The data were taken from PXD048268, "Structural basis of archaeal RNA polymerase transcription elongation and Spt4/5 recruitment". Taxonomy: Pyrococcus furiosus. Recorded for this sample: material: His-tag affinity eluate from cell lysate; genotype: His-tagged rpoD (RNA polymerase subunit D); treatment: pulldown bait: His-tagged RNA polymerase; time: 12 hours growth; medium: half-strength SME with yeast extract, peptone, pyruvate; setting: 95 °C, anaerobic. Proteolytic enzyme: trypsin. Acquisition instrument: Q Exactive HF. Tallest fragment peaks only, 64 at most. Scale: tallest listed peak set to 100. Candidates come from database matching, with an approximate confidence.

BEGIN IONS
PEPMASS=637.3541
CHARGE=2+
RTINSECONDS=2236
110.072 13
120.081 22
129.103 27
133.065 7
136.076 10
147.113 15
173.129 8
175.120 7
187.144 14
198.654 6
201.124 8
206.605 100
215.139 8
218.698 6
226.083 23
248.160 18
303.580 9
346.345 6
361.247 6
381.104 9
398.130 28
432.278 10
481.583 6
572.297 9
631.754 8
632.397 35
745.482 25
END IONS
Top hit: ENDGLITVALTK [0.99]
PTMs: none
Mass error: +0.9 ppm
Matched intensity: 42%
Cleavages seen: 6 of 11
From protein: NDP-sugar synthase (PFDSM3638_04350, A0A5C0XPC4)
Position in protein: 124-135
Fragment matches:
632.397,y6
398.130,b4-H2O
129.103,y1-H2O
745.482,y7
226.083,b2-H2O
248.160,y2
147.113,y1
432.278,y4
361.247,y3